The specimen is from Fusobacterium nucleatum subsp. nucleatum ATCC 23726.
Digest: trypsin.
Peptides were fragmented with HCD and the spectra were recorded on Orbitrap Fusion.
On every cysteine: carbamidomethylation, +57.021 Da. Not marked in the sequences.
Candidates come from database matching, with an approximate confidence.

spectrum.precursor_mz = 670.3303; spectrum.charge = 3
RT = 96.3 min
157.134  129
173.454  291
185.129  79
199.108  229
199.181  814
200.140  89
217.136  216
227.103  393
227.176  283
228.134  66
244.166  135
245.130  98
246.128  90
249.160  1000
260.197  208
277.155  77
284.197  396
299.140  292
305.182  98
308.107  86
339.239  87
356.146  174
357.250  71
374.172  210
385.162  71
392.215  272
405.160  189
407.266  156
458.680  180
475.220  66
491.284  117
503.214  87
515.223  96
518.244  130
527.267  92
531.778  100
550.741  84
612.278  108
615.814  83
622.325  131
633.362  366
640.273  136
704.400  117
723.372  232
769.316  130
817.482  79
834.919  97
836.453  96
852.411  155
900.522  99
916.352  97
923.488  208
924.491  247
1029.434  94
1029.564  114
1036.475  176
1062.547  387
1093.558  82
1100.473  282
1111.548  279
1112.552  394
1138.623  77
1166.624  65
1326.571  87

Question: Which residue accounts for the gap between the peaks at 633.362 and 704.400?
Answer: The gap comes to 71.038. The residue that fits is alanine (A), residue mass 71.037.

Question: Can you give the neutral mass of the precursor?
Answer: The expression (m/z − 1.00728) × 3 evaluates to 2007.969 Da.

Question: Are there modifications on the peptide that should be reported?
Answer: Yes. Mods: oxidation on M9.

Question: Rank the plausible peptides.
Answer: YIPEEFHEM[Oxidation]LAPEFLK, almost certain

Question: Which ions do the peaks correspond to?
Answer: a_2 (249.160); y_2 (260.197); b_2 (277.155); y_3 (407.266); y_10^2 (615.814); y_5 (633.362); y_6 (704.400); y_7 (817.482); y_8-CH4SO (900.522); y_9-CH4SO (1029.564); y_9 (1093.558); y_10-CH4SO (1166.624)
Likely also present: LLGMSITMVSSAK, 2+, precursor 669.36. Ions: b_2 (227.176); b_3 (284.197); y_3 (305.182); y_4 (392.215); y_5 (491.284); y_6 (622.325); y_7 (723.372); y_8 (836.453); y_9 (923.488); y_11 (1111.548)